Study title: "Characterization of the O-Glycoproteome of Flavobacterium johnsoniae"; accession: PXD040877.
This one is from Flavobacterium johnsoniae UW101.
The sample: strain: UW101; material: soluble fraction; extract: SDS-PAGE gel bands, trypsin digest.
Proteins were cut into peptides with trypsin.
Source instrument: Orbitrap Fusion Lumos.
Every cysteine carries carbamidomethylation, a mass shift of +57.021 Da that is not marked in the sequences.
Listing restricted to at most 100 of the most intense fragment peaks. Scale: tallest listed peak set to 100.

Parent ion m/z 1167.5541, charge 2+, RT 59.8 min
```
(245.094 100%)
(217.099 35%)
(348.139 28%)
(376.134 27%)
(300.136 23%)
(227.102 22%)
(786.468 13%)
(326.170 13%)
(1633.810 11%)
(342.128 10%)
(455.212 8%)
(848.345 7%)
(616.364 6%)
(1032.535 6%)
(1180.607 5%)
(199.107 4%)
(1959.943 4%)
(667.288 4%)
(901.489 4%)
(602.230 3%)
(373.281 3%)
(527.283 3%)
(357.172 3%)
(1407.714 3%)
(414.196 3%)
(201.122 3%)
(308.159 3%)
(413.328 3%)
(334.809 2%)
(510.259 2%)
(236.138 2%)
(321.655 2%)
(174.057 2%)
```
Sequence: (+26.02)-M(+15.99)AMPEVPEDIFMDGLNELLK - good, 90%
Modified residues: an acetaldehyde adduct on the N-terminus and oxidation on M1
Calculated mass: 2333.0993 Da
Precursor error: -2.4 ppm
Backbone bonds with an ion: 11 of 19
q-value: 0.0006
Annotated peaks:
174.057: b1
199.107: PE-CO internal
217.099: a2
227.102: PE internal
245.094: b2
300.136: AMP internal
308.159: PEV-H2O internal
326.170: PEV internal
342.128: PED internal
348.139: a3
357.172: LNE internal
373.281: y3
376.134: b3
414.196: GLNE internal
455.212: EVPE internal
602.230: b5
616.364: y5
667.288: PEVPED internal
786.468: y7
901.489: y8
1032.535: y9
1407.714: y12
1633.810: y14